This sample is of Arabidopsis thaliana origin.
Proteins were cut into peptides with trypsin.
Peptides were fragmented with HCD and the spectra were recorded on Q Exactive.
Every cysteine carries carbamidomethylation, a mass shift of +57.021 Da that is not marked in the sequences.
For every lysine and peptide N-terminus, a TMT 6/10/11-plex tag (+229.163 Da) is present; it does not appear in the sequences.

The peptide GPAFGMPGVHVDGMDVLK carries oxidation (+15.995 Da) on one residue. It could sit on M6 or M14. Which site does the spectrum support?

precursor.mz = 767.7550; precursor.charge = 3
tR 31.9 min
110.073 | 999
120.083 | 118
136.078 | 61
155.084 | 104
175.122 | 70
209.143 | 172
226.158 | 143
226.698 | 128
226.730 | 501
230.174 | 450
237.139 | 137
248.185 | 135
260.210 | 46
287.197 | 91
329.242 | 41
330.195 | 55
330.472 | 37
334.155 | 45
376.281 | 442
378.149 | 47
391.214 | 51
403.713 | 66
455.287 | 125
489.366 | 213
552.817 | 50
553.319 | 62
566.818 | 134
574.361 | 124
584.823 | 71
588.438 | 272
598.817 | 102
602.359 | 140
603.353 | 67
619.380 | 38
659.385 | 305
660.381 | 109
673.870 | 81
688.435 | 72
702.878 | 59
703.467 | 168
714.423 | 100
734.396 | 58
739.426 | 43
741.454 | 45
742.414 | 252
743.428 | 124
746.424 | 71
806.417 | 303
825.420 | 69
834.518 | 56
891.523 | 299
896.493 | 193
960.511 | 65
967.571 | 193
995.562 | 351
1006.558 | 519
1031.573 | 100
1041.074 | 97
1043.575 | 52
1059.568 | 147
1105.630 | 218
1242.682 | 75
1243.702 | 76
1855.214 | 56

The modification is assigned to M6: GPAFGM[Oxidation]PGVHVDGMDVLK. M6, not M14, is consistent with b6 at 806.417, y6 at 891.523 and y7 at 1006.558.

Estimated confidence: high, 99%
Interpreted peaks: 110.07 is H immonium | 1006.56 is y7 | 230.17 is whole tag | 376.28 is y1 | 995.56 is b9-CH4SO | 659.39 is b5 | 806.42 is b6 | 891.52 is y6 | 588.44 is y3 | 742.41 is b6-CH4SO | 1105.63 is y8 | 489.37 is y2 | 896.49 is b8-CH4SO | 209.14 is internal VH-CO | 703.47 is y4 | 1059.57 is b9 | 602.36 is b4 | 237.14 is internal VH | 455.29 is b3 | 743.43 is b6-CH4SO M+1 | 574.36 is a4 | 120.08 is F immonium | 660.38 is b5 M+1 | 155.08 is internal PG | 598.82 is b10^2 | 1031.57 is a9 | 287.20 is b1 | 1243.70 is y9 M+1 | 1242.68 is y9 | 746.42 is precursor-CH4SO^3 | 603.35 is b4 M+1 | 960.51 is b8 | 553.32 is y8^2 | 834.52 is y5 | 391.21 is internal PGVH | 739.43 is y12-H2O^2